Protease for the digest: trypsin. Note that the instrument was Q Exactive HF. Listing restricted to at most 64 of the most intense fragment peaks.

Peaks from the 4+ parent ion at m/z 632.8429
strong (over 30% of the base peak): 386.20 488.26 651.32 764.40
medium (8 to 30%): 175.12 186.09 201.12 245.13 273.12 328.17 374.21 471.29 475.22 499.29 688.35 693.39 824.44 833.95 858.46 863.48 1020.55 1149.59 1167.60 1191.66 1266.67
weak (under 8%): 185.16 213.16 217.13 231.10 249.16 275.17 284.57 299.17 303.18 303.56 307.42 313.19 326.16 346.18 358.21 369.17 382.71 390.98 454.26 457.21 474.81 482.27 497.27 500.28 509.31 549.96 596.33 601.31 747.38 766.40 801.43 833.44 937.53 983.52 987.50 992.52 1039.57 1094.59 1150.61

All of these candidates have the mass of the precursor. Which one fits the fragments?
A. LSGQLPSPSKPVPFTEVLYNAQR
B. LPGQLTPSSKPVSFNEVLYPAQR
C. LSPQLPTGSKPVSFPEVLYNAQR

Answer: A, LSGQLPSPSKPVPFTEVLYNAQR.

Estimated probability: 99%
Ion assignments: 175.12 = y1+, 303.18 = y2+, 374.21 = y3+, 488.26 = y4+, 651.32 = y5+, 326.16 = y5++, 764.40 = y6+, 382.71 = y6++, 863.48 = y7+, 992.52 = y8+, 201.12 = b2+, 386.20 = b4+, 499.29 = b5+, 596.33 = b6+, 1191.66 = b12+, 833.44 = b16++, 747.38 = y6-NH3+, 369.17 = b4-NH3+, 482.27 = b5-NH3+, 824.44 = b16-H2O++, 358.21 = a4+, 471.29 = a5+, 185.16 = internal-VL-CO, 186.09 = internal-GQ, 213.16 = internal-VL, 217.13 = internal-PF-CO, 231.10 = internal-TE, 245.13 = internal-PF, 273.12 = internal-SGQ, 299.17 = internal-GQL, 313.19 = internal-PSK, 328.17 = internal-PFT-H2O, 346.18 = internal-PFT, 475.22 = internal-PFTE, 497.27 = internal-PSPSK, 509.31 = internal-PSKPV, 833.95 = b16++ isotope